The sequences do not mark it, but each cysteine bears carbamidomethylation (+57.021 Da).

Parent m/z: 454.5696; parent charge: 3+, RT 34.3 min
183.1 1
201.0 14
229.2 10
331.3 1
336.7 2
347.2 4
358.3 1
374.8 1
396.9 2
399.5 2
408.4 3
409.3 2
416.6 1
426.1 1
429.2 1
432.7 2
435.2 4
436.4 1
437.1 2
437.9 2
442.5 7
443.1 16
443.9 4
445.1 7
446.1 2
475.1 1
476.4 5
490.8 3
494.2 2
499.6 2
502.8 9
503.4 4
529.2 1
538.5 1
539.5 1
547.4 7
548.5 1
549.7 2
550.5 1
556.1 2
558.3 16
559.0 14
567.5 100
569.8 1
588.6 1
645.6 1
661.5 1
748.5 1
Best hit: DLEKQSNAELSK
ID confidence: confident, 99%
Molecular formula: C56H96N16O23; Calculated mass: 1360.6834 Da; Error: +2.6 ppm; Cleavages seen: 5 of 11; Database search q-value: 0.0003; Protein match: DUF2059 domain-containing protein (GFL91_09040, A0A8I2GRQ6); Protein positions: 153-164; Protein's organism: Rhizobium leguminosarum; Measured neutral mass: 1360.687 Da
Ions assigned: a2 201.0 | b2 229.2 | y3 347.2 | b7++ 408.4 | y4 476.4 | y9++ 502.8 | y5 547.4 | y5 iso1 548.5 | y10-H2O++ 558.3 | y10++ 567.5

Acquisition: Proteins were subjected to digestion with trypsin. The spectra come from LTQ Orbitrap, and fragmentation was by CID. Fragments were measured at unit resolution, so match them within 0.5 m/z.